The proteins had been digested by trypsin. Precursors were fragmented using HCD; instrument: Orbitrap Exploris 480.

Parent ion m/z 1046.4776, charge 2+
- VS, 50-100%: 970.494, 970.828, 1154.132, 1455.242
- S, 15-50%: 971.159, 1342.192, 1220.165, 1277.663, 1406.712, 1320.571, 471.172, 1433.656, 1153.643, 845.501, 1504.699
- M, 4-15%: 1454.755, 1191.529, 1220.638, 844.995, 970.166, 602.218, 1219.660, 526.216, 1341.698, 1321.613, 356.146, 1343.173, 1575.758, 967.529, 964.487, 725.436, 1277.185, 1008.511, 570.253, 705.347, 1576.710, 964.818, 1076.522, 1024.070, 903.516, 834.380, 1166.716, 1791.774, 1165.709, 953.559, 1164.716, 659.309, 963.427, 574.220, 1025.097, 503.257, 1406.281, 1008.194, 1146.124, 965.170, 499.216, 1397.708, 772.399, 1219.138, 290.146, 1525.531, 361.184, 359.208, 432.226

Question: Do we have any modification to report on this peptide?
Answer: No reportable modification.

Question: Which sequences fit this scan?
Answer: SAAASEAALEDLEEAMAAADR
Assignment confidence: confident

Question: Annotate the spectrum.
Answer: 290.146 is y2, 361.184 is y3, 432.226 is y4, 499.216 is b6-H2O, 503.257 is y5, 570.253 is b7-H2O, 659.309 is b8, 705.347 is y7, 772.399 is b9, 834.380 is y8, 963.427 is y9, 1076.522 is y10, 1191.529 is y11, 1320.571 is y12, 1433.656 is y13, 1504.699 is y14, 1575.758 is y15, 1791.774 is y17

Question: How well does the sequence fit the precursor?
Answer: We calculate m/z 1046.4786, so the error is -0.9 ppm.